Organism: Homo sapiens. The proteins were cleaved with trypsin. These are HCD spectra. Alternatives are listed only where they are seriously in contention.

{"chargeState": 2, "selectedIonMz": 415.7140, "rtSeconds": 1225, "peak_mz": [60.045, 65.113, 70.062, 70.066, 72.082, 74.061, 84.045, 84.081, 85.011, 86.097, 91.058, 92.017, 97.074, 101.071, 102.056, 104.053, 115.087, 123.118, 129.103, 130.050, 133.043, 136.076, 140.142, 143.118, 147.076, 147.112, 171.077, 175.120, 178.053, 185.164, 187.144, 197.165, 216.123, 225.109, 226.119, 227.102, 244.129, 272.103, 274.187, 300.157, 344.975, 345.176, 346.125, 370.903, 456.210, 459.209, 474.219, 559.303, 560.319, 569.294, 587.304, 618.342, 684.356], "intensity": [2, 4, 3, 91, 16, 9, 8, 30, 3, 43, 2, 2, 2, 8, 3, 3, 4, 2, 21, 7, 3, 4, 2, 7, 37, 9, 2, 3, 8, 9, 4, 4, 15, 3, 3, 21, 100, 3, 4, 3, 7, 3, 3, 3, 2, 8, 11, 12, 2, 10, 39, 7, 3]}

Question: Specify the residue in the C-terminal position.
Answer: Glutamine, i.e. Q.

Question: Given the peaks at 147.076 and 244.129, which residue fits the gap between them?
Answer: Here the gap is 97.053, a match for proline (P) with its residue mass of 97.053.

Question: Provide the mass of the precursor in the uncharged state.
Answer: The expression (m/z − 1.00728) × 2 evaluates to 829.413 Da.

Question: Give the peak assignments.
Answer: 70.066 -> P immonium | 74.061 -> T immonium | 84.045 -> E-H2O immonium | 84.081 -> K-NH3 immonium | 86.097 -> L/I immonium | 101.071 -> Q immonium | 102.056 -> E immonium | 130.050 -> y1-NH3 | 147.076 -> y1 | 226.119 -> y2-H2O | 227.102 -> y2-NH3 | 244.129 -> y2 | 345.176 -> b3 | 346.125 -> internal-TDE | 456.210 -> b4-H2O | 459.209 -> internal-TDEL | 474.219 -> b4 | 569.294 -> b5-H2O | 587.304 -> b5 | 684.356 -> b6

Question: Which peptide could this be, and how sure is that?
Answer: KTDELPQ (confidence 0.95)

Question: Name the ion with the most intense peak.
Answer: The signal at m/z 244.129 is annotated y2: the last 2 residues (PQ), charge 1+.

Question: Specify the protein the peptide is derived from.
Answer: Fibronectin (FN1, P02751), residues 2081 to 2087.